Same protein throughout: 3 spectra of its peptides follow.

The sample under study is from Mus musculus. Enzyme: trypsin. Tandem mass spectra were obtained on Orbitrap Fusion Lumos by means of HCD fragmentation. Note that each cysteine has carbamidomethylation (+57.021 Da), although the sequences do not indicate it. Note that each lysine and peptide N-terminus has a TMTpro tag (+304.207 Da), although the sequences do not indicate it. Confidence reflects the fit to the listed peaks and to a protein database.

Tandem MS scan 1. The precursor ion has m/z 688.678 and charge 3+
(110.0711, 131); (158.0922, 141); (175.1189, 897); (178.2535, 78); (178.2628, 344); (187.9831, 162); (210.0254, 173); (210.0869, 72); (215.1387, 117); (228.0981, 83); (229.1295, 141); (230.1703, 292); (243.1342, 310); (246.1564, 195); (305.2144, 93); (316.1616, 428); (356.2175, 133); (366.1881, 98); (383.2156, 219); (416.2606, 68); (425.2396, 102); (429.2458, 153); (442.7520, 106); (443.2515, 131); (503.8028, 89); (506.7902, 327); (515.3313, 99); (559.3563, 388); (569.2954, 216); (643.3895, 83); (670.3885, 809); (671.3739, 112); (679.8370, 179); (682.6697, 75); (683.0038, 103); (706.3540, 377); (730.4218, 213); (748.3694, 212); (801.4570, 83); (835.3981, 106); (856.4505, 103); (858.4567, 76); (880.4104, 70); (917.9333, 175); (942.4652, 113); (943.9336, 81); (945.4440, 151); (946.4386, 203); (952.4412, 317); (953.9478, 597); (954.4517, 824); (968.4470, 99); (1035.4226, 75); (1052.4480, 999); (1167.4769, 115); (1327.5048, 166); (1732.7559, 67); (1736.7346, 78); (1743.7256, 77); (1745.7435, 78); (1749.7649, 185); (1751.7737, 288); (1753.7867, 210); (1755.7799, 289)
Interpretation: KCDGCEHWHAR
Conf.: firm, 99%
Fragment ions: 110.0711 Imm-H; 158.0922 y1-NH3; 175.1189 y1; 229.1295 y2-NH3; 246.1564 y2; 305.2144 tag ion; 366.1881 y3-NH3; 383.2156 y3; 506.7902 b3++; 569.2954 y4; 679.8370 b6++; 682.6697 parent-H2O+++; 683.0038 parent-NH3+++; 706.3540 y5; 748.3694 b7++; 835.3981 y6; 1035.4226 y8-NH3; 1052.4480 y8; 1167.4769 y9; 1327.5048 y10

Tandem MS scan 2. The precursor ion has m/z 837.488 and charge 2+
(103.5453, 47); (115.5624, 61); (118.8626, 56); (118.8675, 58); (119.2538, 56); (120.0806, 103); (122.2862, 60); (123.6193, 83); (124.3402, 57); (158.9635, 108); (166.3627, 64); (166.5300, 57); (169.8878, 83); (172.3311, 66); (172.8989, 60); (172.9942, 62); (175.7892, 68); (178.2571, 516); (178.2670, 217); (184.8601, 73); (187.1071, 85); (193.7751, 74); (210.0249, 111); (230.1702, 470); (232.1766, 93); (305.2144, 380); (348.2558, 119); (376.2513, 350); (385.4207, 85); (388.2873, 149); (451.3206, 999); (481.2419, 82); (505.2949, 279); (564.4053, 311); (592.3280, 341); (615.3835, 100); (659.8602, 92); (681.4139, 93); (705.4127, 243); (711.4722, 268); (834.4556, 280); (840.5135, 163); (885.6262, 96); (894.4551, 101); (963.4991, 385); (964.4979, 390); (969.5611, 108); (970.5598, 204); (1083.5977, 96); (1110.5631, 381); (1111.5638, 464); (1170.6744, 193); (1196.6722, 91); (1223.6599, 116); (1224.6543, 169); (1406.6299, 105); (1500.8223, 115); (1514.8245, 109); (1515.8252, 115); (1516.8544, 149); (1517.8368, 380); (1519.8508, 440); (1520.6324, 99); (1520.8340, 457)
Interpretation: AESLEEFIK
Conf.: firm, 99%
Fragment ions: 120.0806 Imm-F; 305.2144 tag ion; 348.2558 a1; 376.2513 b1; 451.3206 y1; 505.2949 b2; 564.4053 y2; 592.3280 b3; 705.4127 b4; 711.4722 y3; 834.4556 b5; 840.5135 y4; 963.4991 b6; 964.4979 b6 isotope; 969.5611 y5; 1110.5631 b7; 1111.5638 b7 isotope; 1223.6599 b8; 1224.6543 b8 isotope

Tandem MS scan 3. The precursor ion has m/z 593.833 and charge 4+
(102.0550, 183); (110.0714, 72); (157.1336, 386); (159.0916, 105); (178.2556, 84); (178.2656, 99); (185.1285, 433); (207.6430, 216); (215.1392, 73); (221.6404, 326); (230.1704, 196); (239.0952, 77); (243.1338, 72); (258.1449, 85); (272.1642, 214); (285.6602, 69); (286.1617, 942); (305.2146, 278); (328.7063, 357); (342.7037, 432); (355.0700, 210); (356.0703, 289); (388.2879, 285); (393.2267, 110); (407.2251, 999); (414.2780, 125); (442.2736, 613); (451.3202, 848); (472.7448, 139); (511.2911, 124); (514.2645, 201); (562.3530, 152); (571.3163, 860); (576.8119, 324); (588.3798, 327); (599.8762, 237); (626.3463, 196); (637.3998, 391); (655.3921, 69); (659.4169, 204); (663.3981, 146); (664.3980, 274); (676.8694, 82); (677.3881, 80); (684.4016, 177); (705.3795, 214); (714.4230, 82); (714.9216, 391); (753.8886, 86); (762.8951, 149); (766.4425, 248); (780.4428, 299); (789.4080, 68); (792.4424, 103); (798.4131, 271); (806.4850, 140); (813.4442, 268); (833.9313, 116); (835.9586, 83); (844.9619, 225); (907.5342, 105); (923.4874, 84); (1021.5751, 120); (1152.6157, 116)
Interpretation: HEIEMTEKEWK
Conf.: firm, 99%
Fragment ions: 102.0550 Imm-E; 110.0714 Imm-H; 159.0916 Imm-W; 215.1392 internal EI-CO; 221.6404 b1++; 243.1338 internal EI; 286.1617 b2++; 305.2146 tag ion; 342.7037 b3++; 407.2251 b4++; 414.2780 a1; 442.2736 b1; 451.3202 y1; 472.7448 b5++; 514.2645 b6-H2O++; 562.3530 internal EK; 571.3163 b2; 599.8762 y4++; 637.3998 y2; 655.3921 y5-H2O++; 663.3981 internal TEK; 664.3980 y5++; 684.4016 b3; 714.9216 y6++; 766.4425 y3; 780.4428 y7++; 792.4424 internal TEKE; 813.4442 b4; 835.9586 y8-H2O++; 844.9619 y8++

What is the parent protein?
Laminin subunit alpha-2 (Lama2, Q60675).